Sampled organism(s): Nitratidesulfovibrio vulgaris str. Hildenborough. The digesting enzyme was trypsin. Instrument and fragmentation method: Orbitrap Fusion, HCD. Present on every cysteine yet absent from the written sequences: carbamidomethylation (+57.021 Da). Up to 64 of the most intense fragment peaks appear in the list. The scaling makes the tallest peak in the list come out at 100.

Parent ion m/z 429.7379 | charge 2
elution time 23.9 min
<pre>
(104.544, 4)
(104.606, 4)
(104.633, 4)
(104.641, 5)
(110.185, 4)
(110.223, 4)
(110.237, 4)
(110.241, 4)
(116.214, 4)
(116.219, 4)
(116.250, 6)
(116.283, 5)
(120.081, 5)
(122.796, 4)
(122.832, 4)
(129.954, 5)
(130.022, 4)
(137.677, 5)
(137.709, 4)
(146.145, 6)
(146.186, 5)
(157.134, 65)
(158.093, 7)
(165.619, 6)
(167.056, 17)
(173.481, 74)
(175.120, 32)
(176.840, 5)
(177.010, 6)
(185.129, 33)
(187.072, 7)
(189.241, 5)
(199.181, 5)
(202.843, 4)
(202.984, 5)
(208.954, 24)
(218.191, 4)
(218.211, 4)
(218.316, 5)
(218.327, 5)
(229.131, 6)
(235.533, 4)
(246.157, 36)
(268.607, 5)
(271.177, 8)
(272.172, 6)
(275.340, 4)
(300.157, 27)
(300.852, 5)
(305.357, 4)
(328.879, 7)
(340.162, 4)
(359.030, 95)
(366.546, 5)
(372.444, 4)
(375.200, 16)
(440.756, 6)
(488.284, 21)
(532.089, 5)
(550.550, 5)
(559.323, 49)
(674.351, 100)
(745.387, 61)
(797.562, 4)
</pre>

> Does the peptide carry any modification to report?
None.

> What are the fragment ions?
mz,ion
157.13,a2
158.09,y1-NH3
175.12,y1
185.13,b2
187.07,int. AD
229.13,y2-NH3
246.16,y2
300.16,b3
375.20,y3
488.28,y4
559.32,y5
674.35,y6
745.39,y7

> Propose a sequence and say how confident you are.
LADAIEAR
Match confidence: 99%
Not ruled out: none close